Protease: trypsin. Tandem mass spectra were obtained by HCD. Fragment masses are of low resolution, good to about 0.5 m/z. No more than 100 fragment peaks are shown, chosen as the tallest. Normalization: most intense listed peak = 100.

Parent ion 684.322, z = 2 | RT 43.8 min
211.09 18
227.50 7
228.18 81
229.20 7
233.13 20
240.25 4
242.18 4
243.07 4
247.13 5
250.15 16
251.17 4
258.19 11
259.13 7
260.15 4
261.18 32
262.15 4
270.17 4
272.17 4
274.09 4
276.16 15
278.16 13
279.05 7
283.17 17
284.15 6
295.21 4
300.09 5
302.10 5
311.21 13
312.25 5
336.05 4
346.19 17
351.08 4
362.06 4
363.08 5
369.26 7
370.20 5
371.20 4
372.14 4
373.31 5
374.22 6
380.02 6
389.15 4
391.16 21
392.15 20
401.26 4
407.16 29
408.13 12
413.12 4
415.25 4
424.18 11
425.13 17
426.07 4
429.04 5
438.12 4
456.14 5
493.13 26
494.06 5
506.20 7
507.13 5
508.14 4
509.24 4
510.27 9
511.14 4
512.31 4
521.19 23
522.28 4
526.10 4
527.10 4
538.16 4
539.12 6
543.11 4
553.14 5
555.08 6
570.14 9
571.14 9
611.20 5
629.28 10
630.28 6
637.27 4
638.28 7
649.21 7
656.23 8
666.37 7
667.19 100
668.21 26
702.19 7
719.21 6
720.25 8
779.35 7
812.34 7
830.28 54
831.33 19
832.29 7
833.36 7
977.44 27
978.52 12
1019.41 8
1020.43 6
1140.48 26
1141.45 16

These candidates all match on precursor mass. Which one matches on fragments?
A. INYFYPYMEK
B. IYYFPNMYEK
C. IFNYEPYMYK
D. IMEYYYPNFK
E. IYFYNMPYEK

A, namely INYFYPYMEK.

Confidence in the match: 0.99
Fragment assignments: 276.16 y2, 407.16 y3, 570.14 y4, 667.19 y5, 830.28 y6, 977.44 y7, 1140.48 y8, 228.18 b2, 391.16 b3, 538.16 b4, 258.19 y2-H2O, 389.15 y3-H2O, 812.34 y6-H2O, 211.09 b2-NH3, 374.22 b3-NH3, 521.19 b4-NH3, 363.08 a3, 510.27 a4, 522.28 b4-NH3 iso1, 668.21 y5 iso1, 831.33 y6 iso1, 978.52 y7 iso1, 1141.45 y8 iso1